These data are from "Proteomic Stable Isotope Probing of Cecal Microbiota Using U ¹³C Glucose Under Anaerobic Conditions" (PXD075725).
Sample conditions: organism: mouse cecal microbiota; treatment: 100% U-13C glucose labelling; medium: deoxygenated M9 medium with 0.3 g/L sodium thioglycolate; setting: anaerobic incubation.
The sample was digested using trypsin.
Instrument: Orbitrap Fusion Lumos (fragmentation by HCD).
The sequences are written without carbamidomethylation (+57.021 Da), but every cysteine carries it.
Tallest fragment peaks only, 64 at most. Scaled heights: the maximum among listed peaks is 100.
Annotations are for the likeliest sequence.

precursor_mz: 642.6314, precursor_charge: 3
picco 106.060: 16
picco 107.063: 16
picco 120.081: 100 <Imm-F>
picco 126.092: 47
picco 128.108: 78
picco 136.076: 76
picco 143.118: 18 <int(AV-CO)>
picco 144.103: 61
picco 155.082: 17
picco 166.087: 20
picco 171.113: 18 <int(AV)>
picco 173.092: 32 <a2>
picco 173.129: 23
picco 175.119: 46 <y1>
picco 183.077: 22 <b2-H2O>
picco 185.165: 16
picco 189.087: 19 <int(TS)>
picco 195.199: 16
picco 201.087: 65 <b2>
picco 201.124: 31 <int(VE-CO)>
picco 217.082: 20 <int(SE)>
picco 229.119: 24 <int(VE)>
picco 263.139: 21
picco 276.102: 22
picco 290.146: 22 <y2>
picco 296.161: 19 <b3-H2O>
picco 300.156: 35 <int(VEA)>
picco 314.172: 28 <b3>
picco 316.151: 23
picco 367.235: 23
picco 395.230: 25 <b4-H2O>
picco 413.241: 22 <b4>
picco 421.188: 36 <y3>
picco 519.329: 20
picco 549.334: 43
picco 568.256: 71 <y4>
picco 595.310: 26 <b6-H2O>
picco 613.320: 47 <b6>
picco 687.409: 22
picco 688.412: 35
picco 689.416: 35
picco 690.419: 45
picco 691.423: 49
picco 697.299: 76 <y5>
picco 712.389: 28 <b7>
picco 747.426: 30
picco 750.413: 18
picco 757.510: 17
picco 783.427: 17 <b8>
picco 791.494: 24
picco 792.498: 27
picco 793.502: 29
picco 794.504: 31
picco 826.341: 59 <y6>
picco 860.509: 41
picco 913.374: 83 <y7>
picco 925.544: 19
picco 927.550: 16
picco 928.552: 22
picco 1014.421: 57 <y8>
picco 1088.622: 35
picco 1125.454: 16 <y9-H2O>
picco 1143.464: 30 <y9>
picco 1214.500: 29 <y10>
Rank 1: EALVEAVAETSEEFMDR, 99%
Modifications: none; Elemental formula: C81H128N20O32S; Theoretical neutral mass: 1924.8724 Da; Precursor mass error: -0.0 ppm; Share of listed intensity explained: 52%; Cleavages seen: 14 of 16; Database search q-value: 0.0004; Neutral mass: 1924.872 Da; Stretches of unproven order: E1-A2, E5-A6